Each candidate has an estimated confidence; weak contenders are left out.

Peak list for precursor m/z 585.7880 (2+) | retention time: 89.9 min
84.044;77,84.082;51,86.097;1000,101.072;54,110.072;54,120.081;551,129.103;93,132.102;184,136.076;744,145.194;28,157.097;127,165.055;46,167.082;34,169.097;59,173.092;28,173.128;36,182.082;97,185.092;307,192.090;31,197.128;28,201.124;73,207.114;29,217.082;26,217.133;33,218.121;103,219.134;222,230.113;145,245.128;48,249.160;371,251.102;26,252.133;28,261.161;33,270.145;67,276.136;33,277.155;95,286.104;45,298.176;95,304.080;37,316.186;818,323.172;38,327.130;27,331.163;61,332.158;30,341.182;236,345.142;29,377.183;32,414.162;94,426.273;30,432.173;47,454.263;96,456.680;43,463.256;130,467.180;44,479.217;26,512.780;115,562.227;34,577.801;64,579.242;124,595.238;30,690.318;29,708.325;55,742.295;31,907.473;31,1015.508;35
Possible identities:
* IYSDTQFPSL [0.99]
Elemental formula: C54H79N11O18; Calculated mass: 1169.5605 Da
Identified fragments:
84.044;77 imm Q-NH3,84.082;51 none,86.097;1000 imm L/I,101.072;54 imm Q,110.072;54 none,120.081;551 imm F,129.103;93 none,132.102;184 y_1,136.076;744 imm Y,145.194;28 none,157.097;127 internal PS-CO,165.055;46 none,167.082;34 internal PS-H2O,169.097;59 none,173.092;28 none,173.128;36 none,182.082;97 none,185.092;307 internal PS,192.090;31 none,197.128;28 none,201.124;73 y_2-H2O,207.114;29 none,217.082;26 internal DT,217.133;33 internal FP-CO,218.121;103 none,219.134;222 y_2,230.113;145 internal TQ,245.128;48 internal FP,249.160;371 a_2,251.102;26 internal YS,252.133;28 none,261.161;33 none,270.145;67 none,276.136;33 internal QF,277.155;95 b_2,286.104;45 none,298.176;95 y_3-H2O,304.080;37 none,316.186;818 y_3,323.172;38 none,327.130;27 internal DTQ-H2O,331.163;61 none,332.158;30 internal FPS,341.182;236 none,345.142;29 internal DTQ,377.183;32 internal TQF,414.162;94 none,426.273;30 none,432.173;47 internal SDTQ,454.263;96 none,456.680;43 none,463.256;130 y_4,467.180;44 internal YSDT,479.217;26 b_4,512.780;115 none,562.227;34 none,577.801;64 none,579.242;124 none,595.238;30 none,690.318;29 b_6-H2O,708.325;55 b_6,742.295;31 none,907.473;31 none,1015.508;35 none

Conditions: The sample was prepared from Homo sapiens. The sample: extract: MHC class I immunoprecipitated peptides. The analysis was done without digesting the sample with a protease. Instrument: orbitrap.